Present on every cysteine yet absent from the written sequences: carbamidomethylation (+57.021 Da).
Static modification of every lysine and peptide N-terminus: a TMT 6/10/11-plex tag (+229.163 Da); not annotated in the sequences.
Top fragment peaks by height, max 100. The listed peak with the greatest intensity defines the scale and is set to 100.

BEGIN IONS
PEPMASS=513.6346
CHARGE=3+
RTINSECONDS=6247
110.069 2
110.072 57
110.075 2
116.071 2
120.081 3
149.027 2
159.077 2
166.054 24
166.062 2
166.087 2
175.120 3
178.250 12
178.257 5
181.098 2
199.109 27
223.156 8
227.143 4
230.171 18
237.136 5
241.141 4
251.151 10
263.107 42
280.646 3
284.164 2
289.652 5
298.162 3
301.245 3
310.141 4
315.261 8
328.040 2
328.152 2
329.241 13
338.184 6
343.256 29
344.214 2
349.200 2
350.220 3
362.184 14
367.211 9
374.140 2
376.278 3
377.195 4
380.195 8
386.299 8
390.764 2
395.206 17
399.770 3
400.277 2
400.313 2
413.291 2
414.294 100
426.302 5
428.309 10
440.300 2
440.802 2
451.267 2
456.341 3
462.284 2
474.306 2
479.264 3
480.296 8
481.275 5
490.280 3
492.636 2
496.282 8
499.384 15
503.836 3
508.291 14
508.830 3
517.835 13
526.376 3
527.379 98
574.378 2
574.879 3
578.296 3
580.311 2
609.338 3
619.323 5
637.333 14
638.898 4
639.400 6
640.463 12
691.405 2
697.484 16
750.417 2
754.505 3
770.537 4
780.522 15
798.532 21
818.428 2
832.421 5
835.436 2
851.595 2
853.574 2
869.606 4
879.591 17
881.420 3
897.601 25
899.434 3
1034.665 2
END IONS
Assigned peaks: [(414.29, "b2"), (527.38, "b3"), (110.07, "immonium H"), (263.11, "y2"), (343.26, "b1"), (199.11, "y2-CH4SO"), (897.60, "b7"), (166.05, "y1"), (798.53, "b6"), (230.17, "intact tag"), (395.21, "internal-GTVH"), (879.59, "b7-H2O"), (697.48, "b5"), (499.38, "a3"), (780.52, "b6-H2O"), (362.18, "y6-H2O²⁺"), (517.84, "b8²⁺"), (640.46, "b4"), (251.15, "internal-HI"), (315.26, "a1"), (386.30, "a2"), (380.20, "internal-HIE"), (223.16, "internal-HI-CO"), (338.18, "internal-TVH"), (639.40, "b10²⁺ isotope"), (237.14, "internal-VH"), (638.90, "b10²⁺"), (770.54, "a6"), (869.61, "a7"), (578.30, "y5-CH4SO"), (479.26, "internal-VHIE"), (350.22, "internal-VHI"), (881.42, "y8-H2O"), (899.43, "y8"), (508.83, "b8-H2O²⁺"), (374.14, "y3-H2O"), (159.08, "internal-GT"), (451.27, "internal-TVHI"), (574.38, "b9²⁺"), (328.15, "y3-CH4SO"), (835.44, "y8-CH4SO"), (1034.67, "b8")]
Match: LAIIGTVHIEPM[Oxidation]
Estimated probability: 99%
Other candidates: none found
Modified residues: oxidation on M12
Error: +5.1 ppm
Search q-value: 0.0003
Protein match: Lipoprotein (Dhaf_1485, B8FP12)
Protein's organism: Desulfitobacterium hafniense
Neutral mass: 1537.882 Da
Specificity: one end was not made by the enzyme
Residues whose order the peaks leave open: none

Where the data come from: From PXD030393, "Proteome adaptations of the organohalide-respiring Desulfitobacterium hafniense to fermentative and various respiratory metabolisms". Origin (species): Desulfitobacterium hafniense DCB-2. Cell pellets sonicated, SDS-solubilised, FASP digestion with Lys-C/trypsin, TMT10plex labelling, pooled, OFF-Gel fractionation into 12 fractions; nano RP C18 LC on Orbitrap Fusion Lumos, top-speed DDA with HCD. Sample conditions: strain: DCB-2; material: cells; extract: OFF-Gel peptide fraction; fraction: 05. The digestion used trypsin. The instrument in this experiment was Orbitrap Fusion Lumos; ions were fragmented by HCD.